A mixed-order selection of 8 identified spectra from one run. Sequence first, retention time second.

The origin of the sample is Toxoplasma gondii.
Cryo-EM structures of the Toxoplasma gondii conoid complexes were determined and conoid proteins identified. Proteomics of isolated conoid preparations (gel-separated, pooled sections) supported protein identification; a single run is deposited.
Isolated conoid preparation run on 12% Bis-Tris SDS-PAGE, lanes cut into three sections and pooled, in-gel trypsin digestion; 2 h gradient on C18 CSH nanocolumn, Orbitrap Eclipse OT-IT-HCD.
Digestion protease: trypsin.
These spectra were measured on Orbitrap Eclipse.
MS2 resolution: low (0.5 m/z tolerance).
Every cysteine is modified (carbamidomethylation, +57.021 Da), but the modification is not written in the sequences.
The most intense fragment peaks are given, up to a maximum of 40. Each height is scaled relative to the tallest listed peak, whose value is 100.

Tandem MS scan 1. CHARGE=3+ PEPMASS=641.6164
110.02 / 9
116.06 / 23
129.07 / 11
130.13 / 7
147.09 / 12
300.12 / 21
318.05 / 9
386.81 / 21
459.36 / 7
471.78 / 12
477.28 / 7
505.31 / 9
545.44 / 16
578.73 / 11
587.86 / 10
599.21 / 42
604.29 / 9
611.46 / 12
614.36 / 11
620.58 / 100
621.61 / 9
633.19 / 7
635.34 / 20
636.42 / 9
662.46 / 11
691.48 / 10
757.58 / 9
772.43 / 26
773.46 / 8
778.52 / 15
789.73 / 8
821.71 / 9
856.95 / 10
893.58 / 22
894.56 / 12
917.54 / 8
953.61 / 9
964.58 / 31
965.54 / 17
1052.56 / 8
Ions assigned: {"Imm-H": 110.02, "y1-H2O": 129.07, "y1": 147.09, "y6++": 386.81, "y8++": 471.78, "y5": 635.34, "y5 13C": 636.42, "b5": 662.46, "y6": 772.43, "y6 13C": 773.46, "b13++": 789.73, "b9": 1052.56}
First choice: M(+15.99)RVCVM(+15.99)GDAVHCEQAK [99%]
RT: 15.2 min

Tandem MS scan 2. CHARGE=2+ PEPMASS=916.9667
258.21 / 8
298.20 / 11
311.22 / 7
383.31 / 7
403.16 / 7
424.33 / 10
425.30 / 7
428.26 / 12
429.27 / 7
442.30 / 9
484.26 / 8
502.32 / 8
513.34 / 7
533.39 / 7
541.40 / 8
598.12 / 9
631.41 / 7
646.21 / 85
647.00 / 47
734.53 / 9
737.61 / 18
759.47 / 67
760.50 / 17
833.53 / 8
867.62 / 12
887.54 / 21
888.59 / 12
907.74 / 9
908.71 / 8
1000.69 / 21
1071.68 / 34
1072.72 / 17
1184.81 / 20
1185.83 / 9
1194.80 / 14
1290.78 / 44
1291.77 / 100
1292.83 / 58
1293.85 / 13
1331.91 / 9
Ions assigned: {"y2-H2O": 258.21, "b3-H2O": 298.20, "b5-H2O": 484.26, "b5": 502.32, "y4": 533.39, "b6-H2O": 631.41, "a7": 734.53, "y6": 759.47, "y6 13C": 760.50, "b8": 833.53, "y15++": 867.62, "y7": 887.54, "y7 13C": 888.59, "y8": 1000.69, "y9": 1071.68, "y9 13C": 1072.72, "y10": 1184.81, "y10 13C": 1185.83, "y11": 1331.91}
First choice: VSEADFLALKPEEQEK [99%]
RT: 60.9 min

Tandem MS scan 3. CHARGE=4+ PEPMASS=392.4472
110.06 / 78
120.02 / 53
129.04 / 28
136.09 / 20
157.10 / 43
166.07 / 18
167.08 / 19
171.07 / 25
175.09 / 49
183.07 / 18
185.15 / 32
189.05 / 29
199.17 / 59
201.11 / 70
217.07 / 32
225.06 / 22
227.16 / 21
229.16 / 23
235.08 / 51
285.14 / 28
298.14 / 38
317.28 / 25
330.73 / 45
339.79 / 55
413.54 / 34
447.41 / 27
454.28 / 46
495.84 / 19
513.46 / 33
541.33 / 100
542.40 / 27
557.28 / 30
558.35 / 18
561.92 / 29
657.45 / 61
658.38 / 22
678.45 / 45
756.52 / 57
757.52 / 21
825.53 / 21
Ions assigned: {"Imm-H": 110.06, "Imm-F": 120.02, "y1-H2O": 157.10, "y1": 175.09, "a2": 189.05, "b2": 217.07, "y2-NH3": 229.16, "y3": 317.28, "y6++": 339.79, "y7++ or y11+++": 413.54, "y4": 454.28, "y9++": 513.46, "y5": 541.33, "y5 13C": 542.40, "b10++": 557.28, "y10++": 561.92, "y6": 678.45, "y7": 825.53}
First choice: TDLDPSLFHSHAAR [99%]
RT: 35.2 min

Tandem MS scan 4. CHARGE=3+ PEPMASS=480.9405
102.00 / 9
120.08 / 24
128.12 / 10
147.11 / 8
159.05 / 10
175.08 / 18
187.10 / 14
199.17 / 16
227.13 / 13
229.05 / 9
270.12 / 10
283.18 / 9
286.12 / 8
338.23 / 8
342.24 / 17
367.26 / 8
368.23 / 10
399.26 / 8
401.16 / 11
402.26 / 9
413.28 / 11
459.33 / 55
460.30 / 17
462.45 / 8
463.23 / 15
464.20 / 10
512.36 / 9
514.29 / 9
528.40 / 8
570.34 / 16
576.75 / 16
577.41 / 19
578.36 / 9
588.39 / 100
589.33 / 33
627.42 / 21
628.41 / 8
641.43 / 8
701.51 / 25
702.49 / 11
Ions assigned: {"y1": 175.08, "a2": 199.17, "b2": 227.13, "b3": 342.24, "y3": 402.26, "b4": 413.28, "y4": 459.33, "y4 13C": 460.30, "b5": 512.36, "y5-H2O": 570.34, "b11++": 577.41, "y5": 588.39, "y5 13C": 589.33, "b6": 627.42, "b6 13C": 628.41, "y6": 701.51, "y6 13C": 702.49}
First choice: LLDAVDLLEGNIR [99%]
RT: 92.7 min

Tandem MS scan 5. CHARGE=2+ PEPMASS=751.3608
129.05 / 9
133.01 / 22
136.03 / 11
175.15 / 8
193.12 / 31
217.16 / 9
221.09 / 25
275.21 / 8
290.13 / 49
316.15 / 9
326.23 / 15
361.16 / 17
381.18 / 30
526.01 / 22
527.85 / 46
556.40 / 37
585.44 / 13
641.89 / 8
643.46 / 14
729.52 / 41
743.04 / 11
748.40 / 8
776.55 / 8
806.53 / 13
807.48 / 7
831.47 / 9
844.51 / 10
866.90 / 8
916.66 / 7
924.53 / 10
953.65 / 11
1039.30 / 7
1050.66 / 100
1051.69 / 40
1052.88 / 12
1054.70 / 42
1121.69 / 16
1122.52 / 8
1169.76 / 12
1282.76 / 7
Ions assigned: {"Imm-Y": 136.03, "a2": 193.12, "b2": 221.09, "y2": 275.21, "b3": 381.18, "y9++": 526.01, "y5": 556.40, "y6": 643.46, "y7": 806.53, "y7 13C": 807.48, "a7": 831.47, "y8": 953.65, "y9": 1050.66, "y9 13C": 1051.69, "y10": 1121.69, "y10 13C": 1122.52}
First choice: GYCAPFYSPALQK [99%]
RT: 60.8 min

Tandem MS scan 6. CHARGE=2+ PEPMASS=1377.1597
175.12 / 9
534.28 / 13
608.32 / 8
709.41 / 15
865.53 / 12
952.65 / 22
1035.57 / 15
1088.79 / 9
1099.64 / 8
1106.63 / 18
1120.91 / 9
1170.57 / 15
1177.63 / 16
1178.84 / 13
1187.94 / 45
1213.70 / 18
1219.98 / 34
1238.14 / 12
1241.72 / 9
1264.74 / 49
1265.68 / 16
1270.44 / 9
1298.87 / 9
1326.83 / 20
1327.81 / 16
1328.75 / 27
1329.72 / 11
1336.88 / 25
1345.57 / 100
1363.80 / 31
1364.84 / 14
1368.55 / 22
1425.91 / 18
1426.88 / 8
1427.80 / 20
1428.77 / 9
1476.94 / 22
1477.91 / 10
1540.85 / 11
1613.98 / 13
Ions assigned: {"y1": 175.12, "y4": 608.32, "y5": 709.41, "y7": 865.53, "y8": 952.65, "y9": 1099.64, "y20++": 1120.91, "y10": 1170.57, "b11": 1213.70, "y22++": 1219.98, "y11": 1241.72, "y23++": 1270.44, "b12": 1326.83, "b12 13C": 1327.81, "y12": 1328.75, "y12 13C": 1329.72, "precursor-H2O++": 1368.55, "b13": 1425.91, "b13 13C": 1426.88, "y13": 1427.80, "y13 13C": 1428.77, "y14": 1540.85}
First choice: LTTPTYGDLNHLVSAAM(+15.99)SGVTCCLR [99%]
RT: 86.7 min

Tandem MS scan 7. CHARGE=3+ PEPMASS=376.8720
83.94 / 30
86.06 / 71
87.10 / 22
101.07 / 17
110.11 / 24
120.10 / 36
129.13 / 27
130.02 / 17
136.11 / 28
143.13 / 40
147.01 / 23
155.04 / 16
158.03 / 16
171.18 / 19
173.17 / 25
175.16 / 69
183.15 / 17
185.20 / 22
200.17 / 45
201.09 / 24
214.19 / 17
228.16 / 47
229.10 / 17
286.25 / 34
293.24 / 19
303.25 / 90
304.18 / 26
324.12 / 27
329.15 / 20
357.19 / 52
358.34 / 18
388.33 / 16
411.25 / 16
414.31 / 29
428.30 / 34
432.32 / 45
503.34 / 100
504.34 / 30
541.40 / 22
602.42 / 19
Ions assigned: {"Imm-L/I": 86.06, "y1": 175.16, "a2": 200.17, "b2": 228.16, "y2": 303.25, "a3": 329.15, "b3": 357.19, "b3 13C": 358.34, "b4-NH3": 411.25, "b4": 428.30, "y3": 432.32, "y4": 503.34, "y4 13C": 504.34, "y5": 602.42}
First choice: NLEAVVAEQR [99%]
RT: 35.1 min

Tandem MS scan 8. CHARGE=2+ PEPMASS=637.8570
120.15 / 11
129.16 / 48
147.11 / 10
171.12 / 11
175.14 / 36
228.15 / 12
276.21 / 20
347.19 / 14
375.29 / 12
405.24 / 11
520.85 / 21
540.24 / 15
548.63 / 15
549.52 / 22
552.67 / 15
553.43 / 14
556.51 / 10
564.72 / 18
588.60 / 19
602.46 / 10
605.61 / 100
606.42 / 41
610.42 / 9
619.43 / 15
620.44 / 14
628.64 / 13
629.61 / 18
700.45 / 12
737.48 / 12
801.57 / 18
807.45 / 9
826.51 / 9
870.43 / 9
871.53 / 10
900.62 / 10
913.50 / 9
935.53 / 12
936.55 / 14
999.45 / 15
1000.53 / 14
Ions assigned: {"Imm-F": 120.15, "b2": 171.12, "y1": 175.14, "b3": 228.15, "a4": 347.19, "b4": 375.29, "y10++": 588.60, "y5": 700.45, "y6": 801.57, "b8-H2O": 807.45, "y7": 900.62}
First choice: VAGFVTHLM(+15.99)KR [99%]
RT: 19.3 min